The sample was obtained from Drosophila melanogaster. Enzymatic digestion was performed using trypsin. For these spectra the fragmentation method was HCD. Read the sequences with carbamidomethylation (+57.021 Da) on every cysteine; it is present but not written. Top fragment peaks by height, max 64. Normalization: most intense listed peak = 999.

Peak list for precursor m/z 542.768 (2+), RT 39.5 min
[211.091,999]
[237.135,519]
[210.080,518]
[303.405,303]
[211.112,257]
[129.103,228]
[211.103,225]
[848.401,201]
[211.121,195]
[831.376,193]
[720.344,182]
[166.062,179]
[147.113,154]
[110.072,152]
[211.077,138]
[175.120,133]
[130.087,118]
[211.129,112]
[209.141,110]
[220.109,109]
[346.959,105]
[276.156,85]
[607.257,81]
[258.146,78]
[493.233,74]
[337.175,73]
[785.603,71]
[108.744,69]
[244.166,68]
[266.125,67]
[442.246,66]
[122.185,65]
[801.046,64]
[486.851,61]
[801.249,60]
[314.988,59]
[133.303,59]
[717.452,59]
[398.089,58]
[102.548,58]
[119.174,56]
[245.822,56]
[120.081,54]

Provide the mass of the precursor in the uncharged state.
It is 1083.521 Da, since (m/z − 1.00728) × 2 gives that value.

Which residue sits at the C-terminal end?
Lysine (K).

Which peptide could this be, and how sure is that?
{"VHQLSDEEK": "very strong"}

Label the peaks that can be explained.
y1 (147.113), y2 (276.156), y5 (607.257), y6 (720.344), y7 (848.401), y8²⁺ (493.233), b2 (237.135), y1-H2O (129.103), y1-NH3 (130.087), y2-H2O (258.146), y7-NH3 (831.376), a2 (209.141), imm(H) (110.072)

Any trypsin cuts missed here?
No missed cleavages.

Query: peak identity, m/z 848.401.
The signal at m/z 848.401 corresponds to y7, namely the last 7 residues (QLSDEEK), charge 1+.

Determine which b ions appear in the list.
b2.